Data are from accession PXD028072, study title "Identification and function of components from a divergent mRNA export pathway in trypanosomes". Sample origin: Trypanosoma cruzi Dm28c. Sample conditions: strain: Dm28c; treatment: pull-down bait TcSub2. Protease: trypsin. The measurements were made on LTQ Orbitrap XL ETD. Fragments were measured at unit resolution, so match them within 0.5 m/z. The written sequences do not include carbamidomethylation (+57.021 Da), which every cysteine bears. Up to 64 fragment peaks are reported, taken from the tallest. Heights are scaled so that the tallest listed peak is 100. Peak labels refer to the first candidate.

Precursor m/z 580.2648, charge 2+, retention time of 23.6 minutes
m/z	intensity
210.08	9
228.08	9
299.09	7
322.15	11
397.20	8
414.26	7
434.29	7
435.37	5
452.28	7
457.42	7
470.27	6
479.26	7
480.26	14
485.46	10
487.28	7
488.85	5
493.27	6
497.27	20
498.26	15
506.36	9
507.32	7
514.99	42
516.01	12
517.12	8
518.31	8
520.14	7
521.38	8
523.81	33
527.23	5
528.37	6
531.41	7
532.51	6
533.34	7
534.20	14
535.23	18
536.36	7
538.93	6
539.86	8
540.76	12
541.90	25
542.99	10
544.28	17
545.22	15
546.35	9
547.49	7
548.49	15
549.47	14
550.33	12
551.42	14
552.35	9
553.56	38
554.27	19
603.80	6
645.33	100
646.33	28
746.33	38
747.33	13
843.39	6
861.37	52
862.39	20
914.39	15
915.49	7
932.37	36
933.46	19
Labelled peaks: 210.08 [b2-18], 228.08 [b2], 299.09 [b3], 397.20 [b4-17], 414.26 [b4], 434.29 [y4], 487.28 [a5], 497.27 [b5-18], 514.99 [b5 or y10-18(2+)], 523.81 [y10(2+)], 645.33 [y6], 646.33 [y6 iso1], 746.33 [y7], 747.33 [y7 iso1], 843.39 [y8-18], 861.37 [y8], 862.39 [y8 iso1], 914.39 [y9-18], 915.49 [y9-18 iso1], 932.37 [y9], 933.46 [y9 iso1]
Proposed peptide: [Acetyl]-ANADTPNDATK
Estimated confidence: moderate, 80%
Other candidates: anything else [very weak, 20%]